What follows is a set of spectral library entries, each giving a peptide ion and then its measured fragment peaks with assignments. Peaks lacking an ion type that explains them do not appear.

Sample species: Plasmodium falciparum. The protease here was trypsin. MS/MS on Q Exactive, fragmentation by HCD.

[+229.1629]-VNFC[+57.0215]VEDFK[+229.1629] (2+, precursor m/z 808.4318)
120.081[6] = Imm-F
133.043[5] = Imm-C(cam)
230.170[100] = cleaved tag
234.124[3] = int NF-CO
262.119[3] = int NF
301.244[23] = a1
329.239[21] = b1
376.276[22] = y1
415.287[4] = a2
422.149[4] = int NFC[+57.0215]
443.282[21] = b2
523.345[33] = y2
562.355[10] = a3
590.350[7] = b3
638.372[8] = y3
722.386[9] = a4
750.381[12] = b4
767.414[7] = y4
821.455[3] = a5
849.449[4] = b5
866.483[4] = y5
978.492[4] = b6
1026.513[3] = y6
1093.519[11] = b7
1287.624[3] = y8
Certainty: 0.99

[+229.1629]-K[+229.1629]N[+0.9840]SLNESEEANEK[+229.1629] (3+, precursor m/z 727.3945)
230.170[70] = cleaved tag
294.218[7] = b1++
351.731[100] = b2++
376.276[27] = y1
395.247[6] = b3++
505.318[10] = y2
508.811[9] = b5++
573.332[11] = b6++
587.428[6] = b1
607.842[4] = b7-H2O++
616.849[8] = b7++
619.361[11] = y3
681.369[9] = b8++
690.399[13] = y4
702.455[11] = b2
745.891[6] = b9++
819.441[7] = y5
948.485[5] = y6
1035.515[4] = y7
1478.718[5] = y11
Certainty: 0.99